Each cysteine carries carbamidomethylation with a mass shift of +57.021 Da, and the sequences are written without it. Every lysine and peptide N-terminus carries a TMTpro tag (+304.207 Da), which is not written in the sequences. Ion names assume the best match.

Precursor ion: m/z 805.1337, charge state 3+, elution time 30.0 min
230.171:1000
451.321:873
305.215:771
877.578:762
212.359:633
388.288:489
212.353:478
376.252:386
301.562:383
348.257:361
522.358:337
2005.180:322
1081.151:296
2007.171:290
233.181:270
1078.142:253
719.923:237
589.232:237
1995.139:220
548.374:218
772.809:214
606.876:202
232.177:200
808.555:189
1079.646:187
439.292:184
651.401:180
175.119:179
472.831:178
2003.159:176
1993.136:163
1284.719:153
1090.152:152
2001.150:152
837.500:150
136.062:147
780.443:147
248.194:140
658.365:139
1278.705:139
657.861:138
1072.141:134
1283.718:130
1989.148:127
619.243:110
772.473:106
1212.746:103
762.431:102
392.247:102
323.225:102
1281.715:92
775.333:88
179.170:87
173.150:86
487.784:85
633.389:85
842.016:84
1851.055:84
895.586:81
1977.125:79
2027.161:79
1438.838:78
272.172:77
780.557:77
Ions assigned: {"y1 +K": 451.321, "y2 +A": 522.358, "y3 +E": 651.401, "y4 +E": 780.443, "y5 +K": 1212.746, "y5++": 606.876, "y7 +PE": 1438.838, "y7++": 719.923, "b1 +A": 376.252, "b2 +K": 808.555, "y3-H2O": 633.389, "y4-H2O": 762.431, "b3-H3PO4": 877.578, "b3-H3PO4++": 439.292, "a1": 348.257, "a2": 780.557, "precursor-H3PO4+++": 772.473, "intact tag": 305.215, "precursor-H3PO4+++ M+1": 772.809}
Assignment: AKS(+79.97)PEKEEAK
How sure: 99%
Modifications: phosphorylation on S3
Formula: C79[13C]28H182N17[15N]8O33P
Mass error: +0.9 ppm
Explained intensity: 37%
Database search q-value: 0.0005
Observed mass: 2412.379 Da
Residues whose order the peaks leave open: P4-E5

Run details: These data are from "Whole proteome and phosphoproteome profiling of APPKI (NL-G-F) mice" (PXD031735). organism=Mus musculus. The sample: material: brain. Cleaved with trypsin. Fragmentation by HCD; spectra measured on Q Exactive HF.